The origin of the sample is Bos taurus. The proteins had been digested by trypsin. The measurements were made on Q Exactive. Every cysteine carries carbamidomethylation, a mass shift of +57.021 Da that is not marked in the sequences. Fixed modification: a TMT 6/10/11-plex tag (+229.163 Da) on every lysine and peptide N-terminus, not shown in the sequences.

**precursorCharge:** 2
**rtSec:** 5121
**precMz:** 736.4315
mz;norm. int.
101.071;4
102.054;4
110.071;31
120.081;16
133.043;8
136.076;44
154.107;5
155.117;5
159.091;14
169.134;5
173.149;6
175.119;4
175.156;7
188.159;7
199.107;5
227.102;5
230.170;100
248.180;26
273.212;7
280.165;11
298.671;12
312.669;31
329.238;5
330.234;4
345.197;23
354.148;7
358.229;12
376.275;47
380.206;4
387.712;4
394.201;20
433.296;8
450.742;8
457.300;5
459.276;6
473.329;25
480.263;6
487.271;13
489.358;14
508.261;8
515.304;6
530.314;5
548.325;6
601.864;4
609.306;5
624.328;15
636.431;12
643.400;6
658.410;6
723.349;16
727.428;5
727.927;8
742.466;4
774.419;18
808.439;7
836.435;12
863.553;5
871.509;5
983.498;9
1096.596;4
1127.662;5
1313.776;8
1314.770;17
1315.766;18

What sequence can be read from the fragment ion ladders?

Neutral precursor mass: 1470.848 Da, from m/z 736.4315 at charge 2+.

y-ion series, C-terminus onward, starting at 19.018 (water plus a proton):
y1 376.275: +357.257 = K(+229.16)
y2 489.358: +113.083 = L/I
y3 636.431: +147.073 = F
y5 863.553: +227.122 = a gap consistent with A + R, or L/I + N, or Q + V
y7 1127.662: +264.109 = a gap consistent with T + Y
The whole peptide (MH+) lies 344.19 above the last y ion, matching D with the terminal +229.16

The b ladder begins at 1.007 (a proton) and is read from the N-terminus:
b1 345.197: +344.190 = D with the terminal +229.16
b2 508.261: +163.064 = Y
b3 609.306: +101.045 = T
b4 723.349: +114.043 = N
b5 836.435: +113.086 = L/I
b6 983.498: +147.063 = F
b7 1096.596: +113.098 = L/I
(MH+ - H2O) less the final b ion: 357.25 = K(+229.16)

DYTNIFLK matches; calculated mass 1470.849 Da. Caveat: nothing in these steps tells L from I.

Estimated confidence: 0.99
Marked peaks: 120.081 (imm(F)), 136.076 (imm(Y)), 230.170 (cleaved tag), 345.197 (b1+), 376.275 (y1+), 480.263 (a2+), 489.358 (y2+), 508.261 (b2+), 609.306 (b3+), 636.431 (y3+), 723.349 (b4+), 727.428 (prec-H2O++), 727.927 (prec-H2O++ isotope), 808.439 (a5+), 836.435 (b5+), 863.553 (y5+), 983.498 (b6+), 1096.596 (b7+), 1127.662 (y7+)